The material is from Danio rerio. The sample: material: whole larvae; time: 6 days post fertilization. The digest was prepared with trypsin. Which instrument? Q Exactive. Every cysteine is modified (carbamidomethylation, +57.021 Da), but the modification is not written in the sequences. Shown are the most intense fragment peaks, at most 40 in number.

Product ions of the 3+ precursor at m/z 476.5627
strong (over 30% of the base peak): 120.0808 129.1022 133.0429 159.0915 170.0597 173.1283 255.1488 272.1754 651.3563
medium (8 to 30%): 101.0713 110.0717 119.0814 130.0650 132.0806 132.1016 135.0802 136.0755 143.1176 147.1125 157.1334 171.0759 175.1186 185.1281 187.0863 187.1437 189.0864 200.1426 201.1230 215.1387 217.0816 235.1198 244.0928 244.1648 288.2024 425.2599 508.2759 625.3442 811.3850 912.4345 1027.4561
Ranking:
* WLTDTCPEHLR: 0.99
Precursor mass error: -0.0 ppm | Share of listed intensity explained: 38% | Cleavages seen: 7 of 10 | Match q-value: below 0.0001 | Protein: Tetraspanin (cd81a, Q6PFU1) | Residues: 174-184 | Protein's organism: Danio rerio | Neutral mass: 1426.666 Da | Order taken from the database: W1-T3, P7-E8
Fragment ions: {"175.12": "y1", "288.20": "y2", "425.26": "y3", "651.36": "y5", "811.39": "y6", "912.43": "y7", "1027.46": "y8", "272.18": "a2", "110.07": "H immonium", "133.04": "C(cam) immonium", "159.09": "W immonium"}